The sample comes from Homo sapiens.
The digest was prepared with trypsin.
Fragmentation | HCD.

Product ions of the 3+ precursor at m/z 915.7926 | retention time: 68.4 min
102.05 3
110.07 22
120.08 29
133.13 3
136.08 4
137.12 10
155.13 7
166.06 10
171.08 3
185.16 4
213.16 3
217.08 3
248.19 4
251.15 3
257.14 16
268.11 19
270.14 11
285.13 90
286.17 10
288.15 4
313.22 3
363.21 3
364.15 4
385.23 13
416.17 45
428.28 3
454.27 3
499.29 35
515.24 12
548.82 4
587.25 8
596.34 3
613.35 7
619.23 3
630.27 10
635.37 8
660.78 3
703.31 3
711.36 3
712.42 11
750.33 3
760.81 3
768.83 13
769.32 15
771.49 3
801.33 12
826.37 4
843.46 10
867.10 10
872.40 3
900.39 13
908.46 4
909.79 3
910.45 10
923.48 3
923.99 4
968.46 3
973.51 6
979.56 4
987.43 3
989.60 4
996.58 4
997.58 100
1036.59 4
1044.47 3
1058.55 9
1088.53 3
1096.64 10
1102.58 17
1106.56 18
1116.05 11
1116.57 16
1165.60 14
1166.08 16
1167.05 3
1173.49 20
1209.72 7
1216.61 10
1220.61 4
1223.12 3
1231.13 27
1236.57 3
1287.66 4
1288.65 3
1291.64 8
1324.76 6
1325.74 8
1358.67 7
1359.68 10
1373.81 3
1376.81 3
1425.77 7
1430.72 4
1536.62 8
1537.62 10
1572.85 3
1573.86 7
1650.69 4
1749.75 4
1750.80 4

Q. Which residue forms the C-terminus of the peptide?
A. K (lysine).

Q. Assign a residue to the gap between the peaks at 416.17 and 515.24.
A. The step is 99.07; valine (V) has residue mass 99.07 and matches it.

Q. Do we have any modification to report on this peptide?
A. Yes, this peptide carries oxidation on M23.

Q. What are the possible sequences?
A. FHMVDGNVSGEFTDLVPEKHIVM(ox)K
Probability correct: 0.90

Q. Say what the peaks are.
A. y9 2+ = 548.82, y10 = 1209.72, y12 = 1425.77, y13 = 1572.85, y16 2+ = 923.48, y19 2+ = 1058.55, y20 2+ = 1116.05, y21 2+ = 1165.60, y22 2+ = 1231.13, b2 = 285.13, b3 = 416.17, b4 = 515.24, b5 = 630.27, b7 = 801.33, b8 = 900.39, b9 = 987.43, b10 = 1044.47, b11 = 1173.49, b11 2+ = 587.25, b12 2+ = 660.78, b14 = 1536.62, b14 2+ = 768.83, y10-H2O 2+ = 596.34, a2 = 257.14, precursor-H2O 3+ = 909.79, internal LV-CO = 185.16, internal LV = 213.16, internal TD = 217.08, internal HI = 251.15, internal FTD = 364.15, internal VPEK = 454.27, E immonium = 102.05, H immonium = 110.07, F immonium = 120.08, b14 iso1 = 1537.62

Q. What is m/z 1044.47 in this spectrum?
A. At m/z 1044.47 the ion is b10, which denotes the first 10 residues (FHMVDGNVSG), charge 1+.